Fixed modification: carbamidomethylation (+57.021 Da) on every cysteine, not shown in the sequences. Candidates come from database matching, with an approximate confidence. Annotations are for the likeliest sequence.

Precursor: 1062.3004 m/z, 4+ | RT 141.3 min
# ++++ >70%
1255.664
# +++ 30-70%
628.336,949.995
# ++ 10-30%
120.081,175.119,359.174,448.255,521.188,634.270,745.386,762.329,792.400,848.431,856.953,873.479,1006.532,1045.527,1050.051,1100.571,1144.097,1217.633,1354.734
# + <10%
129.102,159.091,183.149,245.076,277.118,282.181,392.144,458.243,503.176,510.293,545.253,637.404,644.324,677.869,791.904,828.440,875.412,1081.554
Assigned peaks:
| m/z | ion |
|---|---|
| 120.081 | imm F |
| 159.091 | imm W |
| 175.119 | y1 |
| 245.076 | b2 |
| 277.118 | int. FE |
| 282.181 | int. PLA |
| 359.174 | int. GGML |
| 392.144 | b3 |
| 503.176 | b4-H2O |
| 510.293 | int. PLALD |
| 521.188 | b4 |
| 628.336 | y12(2+) |
| 634.270 | b5 |
| 677.869 | y13(2+) |
| 745.386 | y7 |
| 762.329 | b6 |
| 828.440 | y16(2+) |
| 848.431 | b15-H2O(2+) |
| 856.953 | y17(2+) |
| 873.479 | y8 |
| 875.412 | b7 |
| 949.995 | y18(2+) |
| 1006.532 | y19(2+) |
| 1045.527 | y10 |
| 1050.051 | y20(2+) |
| 1100.571 | y21(2+) |
| 1144.097 | y22(2+) |
| 1217.633 | y23(2+) |
| 1255.664 | y12 |
| 1354.734 | y13 |
Matches:
  EDFELQLNKPLALDSVFSTSLWGGMLVPIGDKPSSIADR, probability 0.99
Modified residues: none | Elemental formula: C191H301N47O60S | Mass error: +1.3 ppm | Cleavages seen: 20 of 38 | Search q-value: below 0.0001 | Observed mass: 4245.172 Da | Order not shown by the fragments: E1-D2, N8-V16, G24-L26, P28-I29, G30-D31, P33-D38

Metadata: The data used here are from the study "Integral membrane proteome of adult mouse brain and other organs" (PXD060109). In terms of species, the sample is from Mus musculus. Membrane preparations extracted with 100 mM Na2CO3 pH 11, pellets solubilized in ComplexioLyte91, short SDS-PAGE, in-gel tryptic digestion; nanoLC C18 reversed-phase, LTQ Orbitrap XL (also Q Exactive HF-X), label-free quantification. Protein cleavage by trypsin.